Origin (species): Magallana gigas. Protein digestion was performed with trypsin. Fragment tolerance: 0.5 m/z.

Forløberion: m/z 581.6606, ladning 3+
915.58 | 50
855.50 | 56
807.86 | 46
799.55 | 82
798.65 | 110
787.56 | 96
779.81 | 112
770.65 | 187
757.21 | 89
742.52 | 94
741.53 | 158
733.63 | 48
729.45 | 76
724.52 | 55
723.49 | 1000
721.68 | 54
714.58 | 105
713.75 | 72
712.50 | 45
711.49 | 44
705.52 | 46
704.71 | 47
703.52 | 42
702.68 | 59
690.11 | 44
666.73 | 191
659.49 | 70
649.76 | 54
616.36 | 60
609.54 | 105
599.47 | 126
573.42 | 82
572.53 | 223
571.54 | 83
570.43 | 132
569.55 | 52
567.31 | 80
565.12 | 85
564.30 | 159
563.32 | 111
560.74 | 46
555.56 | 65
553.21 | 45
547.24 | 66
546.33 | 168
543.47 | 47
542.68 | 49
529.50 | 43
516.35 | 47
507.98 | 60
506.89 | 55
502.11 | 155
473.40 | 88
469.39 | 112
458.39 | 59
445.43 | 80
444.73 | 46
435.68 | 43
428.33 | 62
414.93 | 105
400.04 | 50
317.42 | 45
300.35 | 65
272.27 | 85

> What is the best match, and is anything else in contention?
TESANLLVQQLTQLGK
Reliability: 99%

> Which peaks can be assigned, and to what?
770.65 = b14++ | 546.33 = y5 | 564.30 = y10++ | 599.47 = b11++ | 414.93 = b8++ | 787.56 = y7 | 757.21 = y14++ | 445.43 = y4 | 729.45 = b7 | 659.49 = y6 | 547.24 = y5 isotope | 616.36 = b6 | 507.98 = y9++ | 458.39 = y8++ | 915.58 = y8

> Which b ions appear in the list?
b6, b7, b8, b11 and b14.